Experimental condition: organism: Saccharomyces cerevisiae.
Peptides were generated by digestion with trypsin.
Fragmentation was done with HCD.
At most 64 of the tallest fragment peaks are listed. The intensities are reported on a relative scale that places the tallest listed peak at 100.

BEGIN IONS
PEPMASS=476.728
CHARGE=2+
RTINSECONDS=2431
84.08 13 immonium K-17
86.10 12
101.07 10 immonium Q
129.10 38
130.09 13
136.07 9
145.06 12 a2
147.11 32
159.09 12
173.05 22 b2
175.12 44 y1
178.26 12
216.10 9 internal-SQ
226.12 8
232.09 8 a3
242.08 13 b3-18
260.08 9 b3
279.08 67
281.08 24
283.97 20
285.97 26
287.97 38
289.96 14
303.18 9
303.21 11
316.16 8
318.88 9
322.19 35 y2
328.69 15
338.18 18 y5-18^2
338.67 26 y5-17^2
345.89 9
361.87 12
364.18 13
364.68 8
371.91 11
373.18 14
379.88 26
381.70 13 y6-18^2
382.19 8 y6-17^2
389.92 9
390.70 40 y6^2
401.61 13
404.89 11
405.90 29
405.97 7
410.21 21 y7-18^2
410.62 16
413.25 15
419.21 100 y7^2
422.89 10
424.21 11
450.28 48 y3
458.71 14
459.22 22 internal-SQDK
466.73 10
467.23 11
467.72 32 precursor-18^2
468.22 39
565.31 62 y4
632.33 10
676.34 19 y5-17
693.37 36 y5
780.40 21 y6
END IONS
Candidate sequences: {"DGSQDKFR": "very high, 99%"}
Elemental formula: C39H61N13O15; Monoisotopic mass: 951.4410 Da; Bond coverage: 7 of 7; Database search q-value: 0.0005; Measured neutral mass: 951.441 Da; Residues whose order the peaks leave open: none